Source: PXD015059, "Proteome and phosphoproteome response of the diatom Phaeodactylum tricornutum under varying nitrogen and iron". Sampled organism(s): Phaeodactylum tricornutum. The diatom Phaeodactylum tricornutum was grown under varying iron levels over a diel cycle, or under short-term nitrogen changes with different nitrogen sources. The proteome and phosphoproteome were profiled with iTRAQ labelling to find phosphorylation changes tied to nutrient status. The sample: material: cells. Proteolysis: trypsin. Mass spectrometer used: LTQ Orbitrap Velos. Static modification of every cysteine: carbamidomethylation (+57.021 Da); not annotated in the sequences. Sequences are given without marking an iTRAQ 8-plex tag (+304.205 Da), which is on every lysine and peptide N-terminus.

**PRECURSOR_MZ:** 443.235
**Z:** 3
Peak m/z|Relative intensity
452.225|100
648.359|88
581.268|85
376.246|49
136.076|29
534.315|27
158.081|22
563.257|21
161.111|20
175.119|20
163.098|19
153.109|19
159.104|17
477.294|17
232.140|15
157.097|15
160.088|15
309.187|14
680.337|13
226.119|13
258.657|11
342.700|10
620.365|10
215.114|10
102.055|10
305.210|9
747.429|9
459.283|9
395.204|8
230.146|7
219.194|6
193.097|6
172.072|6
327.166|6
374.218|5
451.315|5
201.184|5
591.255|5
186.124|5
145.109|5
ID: ATGNVEGYGR
Match confidence: 0.99
Modifications: only the fixed ones; Chemical formula: C49[13C]7H90N17[15N]O19; Calculated monoisotopic mass: 1326.6835 Da; Intensity explained: 70%; Bond coverage: 9 of 9; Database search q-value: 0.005; Neutral mass: 1326.683 Da
Matched peaks: y4 at 452.225; b4 at 648.359; y5 at 581.268; b1 at 376.246; immonium Y at 136.076; b3 at 534.315; y5-H2O at 563.257; y1 at 175.119; b2 at 477.294; y2 at 232.140; y6 at 680.337; a4 at 620.365; y2-NH3 at 215.114; immonium E at 102.055; cleaved tag at 305.210; b5 at 747.429; b2-H2O at 459.283; y3 at 395.204; internal GN at 172.072